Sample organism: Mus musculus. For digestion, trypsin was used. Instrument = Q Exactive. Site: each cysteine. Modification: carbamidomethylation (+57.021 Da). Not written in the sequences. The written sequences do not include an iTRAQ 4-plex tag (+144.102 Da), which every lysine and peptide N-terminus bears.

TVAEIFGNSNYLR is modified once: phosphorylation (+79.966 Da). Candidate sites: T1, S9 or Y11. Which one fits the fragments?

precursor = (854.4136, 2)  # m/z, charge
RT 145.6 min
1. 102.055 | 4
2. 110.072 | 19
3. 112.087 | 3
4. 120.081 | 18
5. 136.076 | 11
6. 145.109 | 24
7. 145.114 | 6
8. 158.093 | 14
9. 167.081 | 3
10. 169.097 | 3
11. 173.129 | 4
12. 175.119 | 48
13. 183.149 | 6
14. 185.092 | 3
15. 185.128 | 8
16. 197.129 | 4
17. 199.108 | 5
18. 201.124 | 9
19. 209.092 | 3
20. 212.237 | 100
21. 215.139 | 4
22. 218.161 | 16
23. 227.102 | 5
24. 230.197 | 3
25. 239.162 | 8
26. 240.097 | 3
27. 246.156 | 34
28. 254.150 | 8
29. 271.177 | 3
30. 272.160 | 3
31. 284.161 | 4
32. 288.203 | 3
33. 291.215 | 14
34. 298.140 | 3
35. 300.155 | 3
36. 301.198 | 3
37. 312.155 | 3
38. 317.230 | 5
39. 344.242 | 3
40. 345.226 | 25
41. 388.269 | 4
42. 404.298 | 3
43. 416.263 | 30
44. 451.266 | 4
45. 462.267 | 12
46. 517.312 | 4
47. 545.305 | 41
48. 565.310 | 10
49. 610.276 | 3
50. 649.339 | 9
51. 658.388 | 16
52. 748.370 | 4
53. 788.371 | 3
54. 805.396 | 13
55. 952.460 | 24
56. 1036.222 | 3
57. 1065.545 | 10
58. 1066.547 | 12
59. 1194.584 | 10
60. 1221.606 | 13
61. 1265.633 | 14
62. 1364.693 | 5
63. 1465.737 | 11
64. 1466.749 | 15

The site is S9, and the peptide is written TVAEIFGNS[+79.9663]NYLR. ion(s): y3 at 451.266 and y4 at 565.310 | fits: S9 | does not fit: Y11. Localization to S9 is in line with b1 at 246.156, b3 at 416.263 and b4 at 545.305; localization to T1 is not.

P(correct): 99%
Ion assignments: 102.055: immonium E, 112.087: immonium R-NH3, 120.081: immonium F, 136.076: immonium Y, 145.109: whole tag, 158.093: y1-NH3, 175.119: y1, 218.161: a1, 246.156: b1, 271.177: y2-NH3, 288.203: y2, 300.155: internal VAE, 317.230: a2, 345.226: b2, 388.269: a3, 416.263: b3, 451.266: y3, 517.312: a4, 545.305: b4, 565.310: y4, 658.388: b5, 748.370: y6-H3PO4, 805.396: y7-H3PO4, 952.460: y8-H3PO4, 1065.545: y9-H3PO4, 1066.547: y9-H3PO4+i, 1194.584: y10-H3PO4, 1265.633: y11-H3PO4, 1364.693: y12-H3PO4